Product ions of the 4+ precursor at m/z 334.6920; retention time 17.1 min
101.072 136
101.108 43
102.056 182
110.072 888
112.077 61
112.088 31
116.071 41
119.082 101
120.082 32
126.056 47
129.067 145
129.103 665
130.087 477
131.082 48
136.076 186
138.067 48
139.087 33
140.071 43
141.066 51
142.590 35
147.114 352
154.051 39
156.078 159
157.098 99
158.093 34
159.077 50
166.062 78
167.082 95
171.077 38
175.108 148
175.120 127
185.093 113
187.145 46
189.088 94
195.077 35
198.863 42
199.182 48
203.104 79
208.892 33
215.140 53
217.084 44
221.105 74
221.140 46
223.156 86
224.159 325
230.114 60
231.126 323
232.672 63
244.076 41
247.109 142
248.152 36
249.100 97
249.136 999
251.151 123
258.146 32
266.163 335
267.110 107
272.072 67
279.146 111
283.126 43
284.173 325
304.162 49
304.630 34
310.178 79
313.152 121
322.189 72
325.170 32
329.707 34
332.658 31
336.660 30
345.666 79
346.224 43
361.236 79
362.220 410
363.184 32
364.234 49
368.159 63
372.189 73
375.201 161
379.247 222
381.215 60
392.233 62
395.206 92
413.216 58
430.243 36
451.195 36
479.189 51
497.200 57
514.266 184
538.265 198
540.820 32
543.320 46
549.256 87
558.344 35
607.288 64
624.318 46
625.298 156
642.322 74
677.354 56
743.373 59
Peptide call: KHIITTQTEHK
Confidence: 0.99
Mods: none
Chemical formula: C58H98N18O18
Calculated mass: 1334.7306 Da
Matched intensity: 61%
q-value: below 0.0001
From protein: Cysteine desulfurase, mitochondrial (NFS1, P87185)
Position in protein: 177-187
Observed mass: 1334.739 Da
Order not fixed by the main ion series: K1-H2, I4-T5
Marked peaks:
249.136  b2-NH3
110.072  imm(H)
129.103  y1-H2O
130.087  y1-NH3
362.220  b3-NH3
147.114  y1
266.163  b2
284.173  y2
379.247  b3
514.266  y4
102.056  imm(E)
625.298  y5-NH3
175.108  int. TT-CO
101.072  imm(Q)
251.151  int. HI
313.152  y5-NH3 2+
185.093  int. TT-H2O
267.110  int. EH
249.100  int. EH-H2O
395.206  y3-H2O
223.156  int. HI-CO
361.236  b3-H2O
203.104  int. TT
642.322  y5
372.189  y6 2+
368.159  int. TEH
230.114  int. TQ
743.373  y6
413.216  y3
215.140  int. IT
364.234  int. HII
624.318  y5-H2O
187.145  int. IT-CO
101.108  a1
248.152  b2-H2O
142.590  y2 2+
363.184  y6-H2O 2+

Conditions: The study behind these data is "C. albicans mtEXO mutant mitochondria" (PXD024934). Source organism: Candida albicans. Sample conditions: material: isolated mitochondria; extract: FASP trypsin digest. Proteins were digested with trypsin. Mass spectrometer: LTQ Orbitrap Elite. Fragmentation method: HCD.